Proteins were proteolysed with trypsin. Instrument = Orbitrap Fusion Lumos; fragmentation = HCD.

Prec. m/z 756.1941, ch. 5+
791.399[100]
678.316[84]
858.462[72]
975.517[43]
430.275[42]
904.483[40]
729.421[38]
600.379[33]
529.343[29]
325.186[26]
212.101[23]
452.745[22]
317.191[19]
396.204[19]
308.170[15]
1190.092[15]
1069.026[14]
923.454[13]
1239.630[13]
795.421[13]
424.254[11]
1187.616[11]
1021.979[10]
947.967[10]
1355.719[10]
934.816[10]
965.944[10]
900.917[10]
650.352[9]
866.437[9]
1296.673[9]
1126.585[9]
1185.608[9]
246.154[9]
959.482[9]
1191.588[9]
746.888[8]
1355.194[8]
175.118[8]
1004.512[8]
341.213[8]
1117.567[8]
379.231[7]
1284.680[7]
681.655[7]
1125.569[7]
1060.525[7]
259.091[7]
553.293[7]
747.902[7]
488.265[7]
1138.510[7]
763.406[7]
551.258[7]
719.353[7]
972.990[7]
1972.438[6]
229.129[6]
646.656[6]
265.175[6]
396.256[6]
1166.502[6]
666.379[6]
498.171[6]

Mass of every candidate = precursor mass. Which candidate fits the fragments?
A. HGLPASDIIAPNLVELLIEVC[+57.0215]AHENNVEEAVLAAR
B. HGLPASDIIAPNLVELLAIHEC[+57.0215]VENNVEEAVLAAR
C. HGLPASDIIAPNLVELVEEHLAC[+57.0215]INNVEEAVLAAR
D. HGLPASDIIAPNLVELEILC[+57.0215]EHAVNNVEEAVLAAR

D

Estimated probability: 99%
Annotated peaks: 175.118 = y1, 212.101 = internal PN, 229.129 = y2-NH3, 246.154 = y2, 259.091 = internal EE, 265.175 = y5++, 308.170 = b3, 317.191 = y3, 325.186 = internal PNL, 396.204 = b8++, 424.254 = internal PNLV, 430.275 = y4, 452.745 = b9++, 488.265 = b10++, 498.171 = internal C[+57.0215]EHA, 529.343 = y5, 553.293 = internal PNLVE, 600.379 = y6, 650.352 = b13++, 666.379 = internal PNLVEL, 678.316 = b7, 729.421 = y7, 746.888 = y14++, 763.406 = a8, 791.399 = b8, 858.462 = y8, 904.483 = b9, 934.816 = y25+++, 947.967 = y17++, 975.517 = b10, 1004.512 = y18++, 1060.525 = y19-NH3++, 1069.026 = y19++, 1125.569 = y20++, 1185.608 = y11, 1190.092 = y21++, 1239.630 = y22++, 1284.680 = y12, 1296.673 = b24++, 1355.719 = y13